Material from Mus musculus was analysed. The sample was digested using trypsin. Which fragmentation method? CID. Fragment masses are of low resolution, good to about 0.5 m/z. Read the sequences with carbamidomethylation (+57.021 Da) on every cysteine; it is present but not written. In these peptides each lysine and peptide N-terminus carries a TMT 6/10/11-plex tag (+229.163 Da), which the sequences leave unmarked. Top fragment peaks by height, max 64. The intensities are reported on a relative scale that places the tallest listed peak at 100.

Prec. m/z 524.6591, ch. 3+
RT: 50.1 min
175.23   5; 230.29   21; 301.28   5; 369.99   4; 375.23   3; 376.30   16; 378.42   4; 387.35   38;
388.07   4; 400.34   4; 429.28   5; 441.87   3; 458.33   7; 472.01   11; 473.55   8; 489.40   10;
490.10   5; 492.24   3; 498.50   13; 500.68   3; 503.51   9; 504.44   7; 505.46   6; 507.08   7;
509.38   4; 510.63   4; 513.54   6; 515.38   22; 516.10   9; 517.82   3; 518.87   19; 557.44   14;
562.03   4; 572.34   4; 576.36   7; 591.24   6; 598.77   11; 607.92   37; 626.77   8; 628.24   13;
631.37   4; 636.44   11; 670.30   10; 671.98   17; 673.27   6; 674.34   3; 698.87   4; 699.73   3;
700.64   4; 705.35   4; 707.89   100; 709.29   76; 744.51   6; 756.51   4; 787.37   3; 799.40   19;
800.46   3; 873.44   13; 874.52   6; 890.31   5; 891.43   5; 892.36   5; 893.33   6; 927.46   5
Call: AQQLEQIRK (confidence 99%)
Molecular formula: C63[13C]8H124N18[15N]2O19; Error: -0.4 ppm; Explained intensity: 26%; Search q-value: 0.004; Species: Mus musculus; Neutral mass: 1570.955 Da
Explained peaks: 376.30 is y1; 387.35 is y4 2+; 572.34 is y7 2+; 636.44 is y8 2+; 301.28 is b1; 429.28 is b2; 557.44 is b3; 670.30 is b4; 799.40 is b5; 927.46 is b6; 598.77 is b8 2+; 515.38 is y2-NH3; 518.87 is precursor-H2O 3+; 800.46 is b5 isotope